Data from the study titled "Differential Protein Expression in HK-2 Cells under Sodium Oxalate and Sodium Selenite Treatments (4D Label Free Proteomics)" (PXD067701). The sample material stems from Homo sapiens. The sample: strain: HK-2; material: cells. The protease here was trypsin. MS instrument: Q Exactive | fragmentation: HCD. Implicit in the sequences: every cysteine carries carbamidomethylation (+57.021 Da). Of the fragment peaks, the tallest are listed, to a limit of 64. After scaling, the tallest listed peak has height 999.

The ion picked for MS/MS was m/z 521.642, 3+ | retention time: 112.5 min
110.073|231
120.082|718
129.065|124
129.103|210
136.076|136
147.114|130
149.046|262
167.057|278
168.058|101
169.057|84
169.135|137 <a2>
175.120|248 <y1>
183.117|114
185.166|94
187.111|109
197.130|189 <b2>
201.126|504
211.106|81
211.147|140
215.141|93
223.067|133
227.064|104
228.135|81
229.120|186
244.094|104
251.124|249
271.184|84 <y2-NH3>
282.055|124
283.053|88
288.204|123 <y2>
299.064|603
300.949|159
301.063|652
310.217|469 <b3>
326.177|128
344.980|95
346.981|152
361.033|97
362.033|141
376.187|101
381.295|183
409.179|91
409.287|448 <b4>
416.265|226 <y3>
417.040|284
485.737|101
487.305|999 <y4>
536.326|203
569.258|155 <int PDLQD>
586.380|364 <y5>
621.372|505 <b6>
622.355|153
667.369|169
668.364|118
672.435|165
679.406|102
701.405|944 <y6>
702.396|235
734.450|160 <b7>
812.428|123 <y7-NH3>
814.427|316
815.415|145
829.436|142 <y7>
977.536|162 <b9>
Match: VPLVPDLQDVAQLR - 98%
Elemental formula: C70H119N19O21; Share of listed intensity explained: 38%; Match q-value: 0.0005; From protein: Extended synaptotagmin-1 (ESYT1, Q9BSJ8); Protein positions: 310-323; Cleavage: one end was not made by the enzyme; Order not fixed by the main ion series: V1-P2, P5-D6